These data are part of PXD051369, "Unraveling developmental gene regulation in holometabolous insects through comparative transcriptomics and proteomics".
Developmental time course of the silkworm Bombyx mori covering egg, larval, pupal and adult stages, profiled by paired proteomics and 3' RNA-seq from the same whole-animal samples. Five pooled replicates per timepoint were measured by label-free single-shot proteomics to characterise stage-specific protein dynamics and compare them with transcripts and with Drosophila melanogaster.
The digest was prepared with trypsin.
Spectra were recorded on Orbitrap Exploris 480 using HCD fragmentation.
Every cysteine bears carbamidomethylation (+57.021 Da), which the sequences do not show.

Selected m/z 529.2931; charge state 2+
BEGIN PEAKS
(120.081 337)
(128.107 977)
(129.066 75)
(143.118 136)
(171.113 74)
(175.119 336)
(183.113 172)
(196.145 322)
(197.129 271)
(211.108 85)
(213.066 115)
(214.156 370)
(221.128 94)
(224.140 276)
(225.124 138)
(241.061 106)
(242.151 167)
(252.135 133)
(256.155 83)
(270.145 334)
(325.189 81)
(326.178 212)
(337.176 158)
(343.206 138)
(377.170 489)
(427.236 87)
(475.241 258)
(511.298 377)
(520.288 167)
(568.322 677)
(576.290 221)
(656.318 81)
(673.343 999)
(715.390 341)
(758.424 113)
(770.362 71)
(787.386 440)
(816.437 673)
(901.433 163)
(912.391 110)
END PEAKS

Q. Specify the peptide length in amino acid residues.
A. Residue count: 10.

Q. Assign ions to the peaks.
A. F immonium (120.08), y1 (175.12), a2 (214.16), b2-H2O (224.14), b2-NH3 (225.12), b2 (242.15), y5++ (256.16), b3-H2O (325.19), y3-NH3 (326.18), y3 (343.21), y5 (511.30), prec-H2O++ (520.29), y6 (568.32), b7 (715.39), y8 (816.44)

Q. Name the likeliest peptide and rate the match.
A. QLTFGPAPAR (high, 99%)